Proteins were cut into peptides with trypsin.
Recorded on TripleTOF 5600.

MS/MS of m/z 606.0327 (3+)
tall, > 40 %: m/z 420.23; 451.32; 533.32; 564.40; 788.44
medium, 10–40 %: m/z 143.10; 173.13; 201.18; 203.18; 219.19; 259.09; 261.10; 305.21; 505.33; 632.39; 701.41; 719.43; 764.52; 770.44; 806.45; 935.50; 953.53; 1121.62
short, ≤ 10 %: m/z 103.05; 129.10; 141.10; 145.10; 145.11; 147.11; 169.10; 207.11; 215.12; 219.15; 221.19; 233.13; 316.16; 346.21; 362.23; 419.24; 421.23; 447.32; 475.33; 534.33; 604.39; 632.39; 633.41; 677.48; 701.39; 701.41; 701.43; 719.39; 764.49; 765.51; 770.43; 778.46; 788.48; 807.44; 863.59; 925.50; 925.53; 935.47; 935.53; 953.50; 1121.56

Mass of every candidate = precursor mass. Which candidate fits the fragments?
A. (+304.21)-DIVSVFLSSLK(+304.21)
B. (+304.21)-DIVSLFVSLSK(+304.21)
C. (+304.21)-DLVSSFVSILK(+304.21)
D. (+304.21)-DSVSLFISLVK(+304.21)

(+304.21)-DLVSSFVSILK(+304.21), labeled C.

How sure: 99%
Identified fragments:
m/z 305.21: tag ion
m/z 420.23: b_1
m/z 451.32: y_1
m/z 505.33: a_2
m/z 533.32: b_2
m/z 564.40: y_2
m/z 604.39: a_3
m/z 632.39: b_3
m/z 677.48: y_3
m/z 701.41: b_4-H2O
m/z 719.43: b_4
m/z 764.52: y_4
m/z 778.46: a_5
m/z 788.44: b_5-H2O
m/z 806.45: b_5
m/z 863.59: y_5
m/z 925.53: a_6
m/z 935.53: b_6-H2O
m/z 953.53: b_6
m/z 1121.62: b_8-H2O